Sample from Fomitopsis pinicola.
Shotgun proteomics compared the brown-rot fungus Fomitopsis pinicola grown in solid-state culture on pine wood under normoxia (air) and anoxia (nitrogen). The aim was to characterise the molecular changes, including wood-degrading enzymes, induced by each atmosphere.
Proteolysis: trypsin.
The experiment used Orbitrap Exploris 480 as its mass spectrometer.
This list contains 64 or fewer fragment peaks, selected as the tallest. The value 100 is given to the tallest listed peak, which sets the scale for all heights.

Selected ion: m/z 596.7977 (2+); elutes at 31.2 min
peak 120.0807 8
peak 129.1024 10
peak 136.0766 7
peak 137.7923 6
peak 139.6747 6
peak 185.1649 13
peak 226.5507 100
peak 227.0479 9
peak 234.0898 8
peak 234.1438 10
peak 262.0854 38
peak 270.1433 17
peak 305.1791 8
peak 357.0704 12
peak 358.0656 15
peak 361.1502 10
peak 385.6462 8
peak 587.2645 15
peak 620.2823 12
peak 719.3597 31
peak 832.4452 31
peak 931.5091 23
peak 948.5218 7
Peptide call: TC(cam)VLVDEAASK [firm, 99%]
Mods: carbamidomethylation on C2
Chemical formula: C49H85N13O19S
Explained intensity: 45%
Bond coverage: 6 of 10
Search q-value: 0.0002
Residues the ladder does not order: T1-C2, D6-A8, S10-K11
Fragment annotation: y2 = 234.1438, y3 = 305.1791, y6 = 620.2823, y7 = 719.3597, y8 = 832.4452, y9 = 931.5091, b2 = 262.0854, b3 = 361.1502, y1-H2O = 129.1024, a2 = 234.0898